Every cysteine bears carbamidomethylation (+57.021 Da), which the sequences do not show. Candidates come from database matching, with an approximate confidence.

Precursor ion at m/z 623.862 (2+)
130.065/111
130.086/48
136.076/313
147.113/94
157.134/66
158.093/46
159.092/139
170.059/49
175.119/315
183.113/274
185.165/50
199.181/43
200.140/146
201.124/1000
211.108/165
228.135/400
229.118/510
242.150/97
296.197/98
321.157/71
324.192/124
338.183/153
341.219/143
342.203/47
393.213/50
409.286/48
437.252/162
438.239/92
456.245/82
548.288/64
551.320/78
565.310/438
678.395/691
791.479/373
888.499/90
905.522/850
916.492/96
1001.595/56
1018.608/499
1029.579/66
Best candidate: EVINLLQVYR - confident
Modified residues: none
Cleavages seen: 8 of 9
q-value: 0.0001
From protein: Tumor susceptibility gene 101 protein (A0A8R1WI02)
Position in protein: 24-33
Species: Bombyx mori
Observed mass: 1245.709 Da
Residues the ladder does not order: E1-V2
Fragment assignments:
201.124	a2
905.522	y7
678.395	y5
229.118	b2
1018.608	y8
565.310	y4
228.135	internal IN
791.479	y6
175.119	y1
136.076	immonium Y
211.108	b2-H2O
437.252	y3
338.183	y2
200.140	internal IN-CO
341.219	internal INL
324.192	b3-H2O
242.150	internal LQ
438.239	b4-H2O
888.499	y7-NH3
456.245	b4
551.320	b5-H2O
321.157	y2-NH3
548.288	y4-NH3
342.203	b3
158.093	y1-NH3

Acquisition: Taxonomy: Bombyx mori. Recorded for this sample: material: whole animal; time: egg, freshly laid (white); stage: egg. The digestion used trypsin. MS instrument: Orbitrap Exploris 480 | fragmentation: HCD.